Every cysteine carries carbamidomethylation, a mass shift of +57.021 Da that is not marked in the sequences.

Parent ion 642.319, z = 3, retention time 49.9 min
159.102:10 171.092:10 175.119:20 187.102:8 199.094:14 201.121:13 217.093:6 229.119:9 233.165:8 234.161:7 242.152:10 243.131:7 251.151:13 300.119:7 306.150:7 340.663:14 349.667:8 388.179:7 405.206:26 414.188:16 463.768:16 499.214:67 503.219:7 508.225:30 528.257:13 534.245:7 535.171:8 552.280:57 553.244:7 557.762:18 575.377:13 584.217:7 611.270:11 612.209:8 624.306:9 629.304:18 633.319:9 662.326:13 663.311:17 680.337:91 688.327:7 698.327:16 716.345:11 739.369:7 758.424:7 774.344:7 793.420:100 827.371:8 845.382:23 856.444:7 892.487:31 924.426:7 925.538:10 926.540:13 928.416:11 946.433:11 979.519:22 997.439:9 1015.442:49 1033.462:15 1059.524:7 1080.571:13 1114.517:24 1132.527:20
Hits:
* HLNYTSETSVLQFTER	0.99
Chemical formula: C84H129N23O29
Calculated mass: 1923.9327 Da
Intensity explained: 67%
Bond coverage: 12 of 15
Protein match: STEEP1 domain-containing protein (TGME49_269410, S8EY60)
Location: 91-106
Species: Toxoplasma gondii
Precursor neutral mass: 1923.935 Da
Order taken from the database: H1-L2, N3-Y4, T14-E15
Fragment assignments: 175.12: y1; 242.15: int. LQ; 251.15: b2; 306.15: b5-H2O 2+; 349.67: b6-H2O 2+; 388.18: y3-NH3; 405.21: y3; 414.19: b7-H2O 2+; 508.23: b9-H2O 2+; 528.26: b4; 552.28: y4; 557.76: b10-H2O 2+; 629.30: b5; 662.33: y5-H2O; 663.31: y5-NH3; 680.34: y5; 698.33: b6-H2O; 716.35: b6; 793.42: y6; 827.37: b7-H2O; 845.38: b7; 892.49: y7; 928.42: b8-H2O; 946.43: b8; 979.52: y8; 1015.44: b9-H2O; 1033.46: b9; 1080.57: y9; 1114.52: b10-H2O; 1132.53: b10

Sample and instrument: organism=Toxoplasma gondii ME49. Conditions of this sample: extract: streptavidin enrichment of biotinylated proteins, in-gel tryptic digest. Digest: trypsin.